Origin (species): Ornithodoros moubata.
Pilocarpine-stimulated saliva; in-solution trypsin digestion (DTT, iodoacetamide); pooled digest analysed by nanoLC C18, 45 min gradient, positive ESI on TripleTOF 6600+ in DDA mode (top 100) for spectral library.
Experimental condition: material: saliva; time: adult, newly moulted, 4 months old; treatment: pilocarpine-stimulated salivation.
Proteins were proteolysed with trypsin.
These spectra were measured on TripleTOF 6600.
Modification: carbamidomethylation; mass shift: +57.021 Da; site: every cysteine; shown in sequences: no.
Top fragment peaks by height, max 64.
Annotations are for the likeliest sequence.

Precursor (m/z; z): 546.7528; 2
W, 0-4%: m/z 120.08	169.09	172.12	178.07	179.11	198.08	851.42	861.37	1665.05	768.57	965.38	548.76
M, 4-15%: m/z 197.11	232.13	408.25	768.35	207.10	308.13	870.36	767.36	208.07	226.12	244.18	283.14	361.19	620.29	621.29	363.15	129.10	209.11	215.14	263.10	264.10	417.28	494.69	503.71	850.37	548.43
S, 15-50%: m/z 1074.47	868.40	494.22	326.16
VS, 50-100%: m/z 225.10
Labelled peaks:
* 120.08 = immonium F
* 197.11 = a2
* 225.10 = b2
* 308.13 = b3-H2O
* 326.16 = b3
* 361.19 = y3
* 494.22 = y8-H2O^2
* 620.29 = y5
* 767.36 = y6
* 850.37 = y7-H2O
* 861.37 = b7
* 868.40 = y7
Leading candidate: SHTFCVEGR [0.90]
Elemental formula: C45H69N15O15S
Theoretical neutral mass: 1091.4818 Da
Matched intensity: 51%
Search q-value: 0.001
Taxon: Ornithodoros moubata
Observed mass: 1091.491 Da